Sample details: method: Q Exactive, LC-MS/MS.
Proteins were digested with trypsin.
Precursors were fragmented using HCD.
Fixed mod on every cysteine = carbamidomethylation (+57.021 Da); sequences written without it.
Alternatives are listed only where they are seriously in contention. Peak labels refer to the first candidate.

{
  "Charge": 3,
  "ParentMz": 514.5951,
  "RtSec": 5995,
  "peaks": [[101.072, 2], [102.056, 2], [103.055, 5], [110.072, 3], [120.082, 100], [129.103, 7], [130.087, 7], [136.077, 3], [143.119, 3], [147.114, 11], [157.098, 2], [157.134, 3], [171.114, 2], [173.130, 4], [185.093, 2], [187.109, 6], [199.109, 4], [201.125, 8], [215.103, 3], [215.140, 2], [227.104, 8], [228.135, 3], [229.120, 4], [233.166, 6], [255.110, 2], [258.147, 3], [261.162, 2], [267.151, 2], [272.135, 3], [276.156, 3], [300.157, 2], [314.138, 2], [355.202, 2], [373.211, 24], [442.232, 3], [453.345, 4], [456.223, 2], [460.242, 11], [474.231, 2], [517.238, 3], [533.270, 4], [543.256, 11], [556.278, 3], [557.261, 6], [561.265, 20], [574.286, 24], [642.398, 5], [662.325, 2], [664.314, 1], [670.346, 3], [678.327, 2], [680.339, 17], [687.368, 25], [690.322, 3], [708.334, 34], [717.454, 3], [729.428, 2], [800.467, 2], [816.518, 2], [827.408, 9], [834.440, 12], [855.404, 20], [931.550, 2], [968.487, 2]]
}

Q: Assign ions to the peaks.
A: 147.114 y1, 276.156 y2, 373.211 y3, 187.109 y3++, 460.242 y4, 574.286 y5, 687.368 y6, 834.440 y7, 272.135 b2, 474.231 b4, 561.265 b5, 708.334 b6, 855.404 b7, 968.487 b8, 129.103 y1-H2O, 130.087 y1-NH3, 258.147 y2-H2O, 355.202 y3-H2O, 442.232 y4-H2O, 556.278 y5-H2O, 557.261 y5-NH3, 670.346 y6-NH3, 255.110 b2-NH3, 456.223 b4-H2O, 543.256 b5-H2O, 690.322 b6-H2O, 533.270 a5, 680.339 a6, 827.408 a7, 157.098 SP-CO internal, 185.093 SP internal, 199.109 PE-CO internal, 227.104 PE internal, 228.135 LN internal, 233.166 FL-CO internal, 261.162 FL internal, 314.138 SPE internal, 102.056 immonium E, 120.082 immonium F

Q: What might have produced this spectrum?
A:
1. DRTTSFFLNSPEK | 0.99

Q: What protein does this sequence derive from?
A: Protein ELYS (AHCTF1, Q8WYP5), residues 1274 to 1286.